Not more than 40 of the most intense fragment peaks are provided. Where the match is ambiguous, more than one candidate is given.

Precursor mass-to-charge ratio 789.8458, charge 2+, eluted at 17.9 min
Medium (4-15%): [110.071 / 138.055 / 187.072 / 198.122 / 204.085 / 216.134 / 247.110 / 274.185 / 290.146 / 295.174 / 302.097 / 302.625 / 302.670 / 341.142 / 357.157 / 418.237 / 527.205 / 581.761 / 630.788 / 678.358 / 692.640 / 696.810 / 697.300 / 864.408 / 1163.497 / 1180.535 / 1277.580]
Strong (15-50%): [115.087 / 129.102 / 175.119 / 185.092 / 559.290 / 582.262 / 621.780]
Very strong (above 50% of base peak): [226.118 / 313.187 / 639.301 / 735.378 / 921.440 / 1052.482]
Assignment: ADDPQMGEGPYKDR
Est. probability: 0.99
Runners-up: nothing close
Molecular formula: C65H99N19O25S; Monoisotopic mass: 1577.6780 Da; Precursor mass error: -0.6 ppm; Share of listed intensity explained: 65%; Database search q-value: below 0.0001; Protein: Syntaxin binding protein 1 (EmuJ_000380500, A0A068Y2M2); Protein positions: 125-138; Taxon: Echinococcus multilocularis; Order not shown by the fragments: A1-D2, P10-Y11
What each peak is: y1 = 175.119, b2 = 187.072, internal PQ-CO = 198.122, internal PQ = 226.118, y2 = 290.146, b3 = 302.097, internal DPQ = 341.142, internal PQM = 357.157, y3 = 418.237, b5 = 527.205, y10-H2O++ = 581.761, y10-NH3++ = 582.262, y11-NH3++ = 630.788, y11++ = 639.301, y5 = 678.358, y12++ = 696.810, y6 = 735.378, y7 = 864.408, y8 = 921.440, y9 = 1052.482, y10-NH3 = 1163.497, y10 = 1180.535, y11 = 1277.580

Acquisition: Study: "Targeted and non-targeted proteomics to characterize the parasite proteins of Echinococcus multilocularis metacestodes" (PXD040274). The sample analysed here came from Echinococcus multilocularis. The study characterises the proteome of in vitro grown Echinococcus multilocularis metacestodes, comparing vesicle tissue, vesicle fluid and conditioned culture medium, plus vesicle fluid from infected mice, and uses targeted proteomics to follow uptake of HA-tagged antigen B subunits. The sample: material: metacestode vesicle tissue; method: nanoLC C18, Q Exactive, data-dependent label-free. The protease here was trypsin. Fragmentation mode: HCD.